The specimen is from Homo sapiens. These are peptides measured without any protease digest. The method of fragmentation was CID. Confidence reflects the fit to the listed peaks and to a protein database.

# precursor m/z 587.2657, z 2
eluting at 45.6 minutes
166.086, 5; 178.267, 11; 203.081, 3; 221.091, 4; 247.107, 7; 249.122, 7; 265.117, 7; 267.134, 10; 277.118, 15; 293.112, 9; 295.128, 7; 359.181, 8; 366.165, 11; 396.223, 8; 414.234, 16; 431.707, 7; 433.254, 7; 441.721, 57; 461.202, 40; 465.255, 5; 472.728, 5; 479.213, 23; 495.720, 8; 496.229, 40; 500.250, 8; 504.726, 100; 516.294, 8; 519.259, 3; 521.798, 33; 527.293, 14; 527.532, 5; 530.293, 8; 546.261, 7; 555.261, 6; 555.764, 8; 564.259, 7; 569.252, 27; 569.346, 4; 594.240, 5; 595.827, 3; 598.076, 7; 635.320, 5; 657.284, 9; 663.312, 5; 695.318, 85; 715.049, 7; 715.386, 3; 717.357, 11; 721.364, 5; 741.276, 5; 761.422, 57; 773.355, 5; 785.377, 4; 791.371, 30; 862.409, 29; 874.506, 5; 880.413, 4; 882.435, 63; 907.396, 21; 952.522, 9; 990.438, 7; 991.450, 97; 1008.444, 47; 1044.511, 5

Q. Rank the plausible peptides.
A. RYLM(+15.99)DPDTF (99%)

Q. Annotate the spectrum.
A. 166.086: y1, 249.122: y2-H2O, 267.134: y2, 433.254: b3, 461.202: y4-H2O, 479.213: y4, 495.720: b8-H2O^2+, 504.726: b8^2+, 516.294: b4-CH4SO, 594.240: y5, 695.318: b5, 741.276: y6, 907.396: b7, 990.438: b8-H2O, 1008.444: b8

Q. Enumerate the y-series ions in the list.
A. y1, y2, y4, y5 and y6.

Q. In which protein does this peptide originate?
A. DNA dC->dU-editing enzyme APOBEC-3B (APOBEC3B, Q9UH17), residues 190 to 198.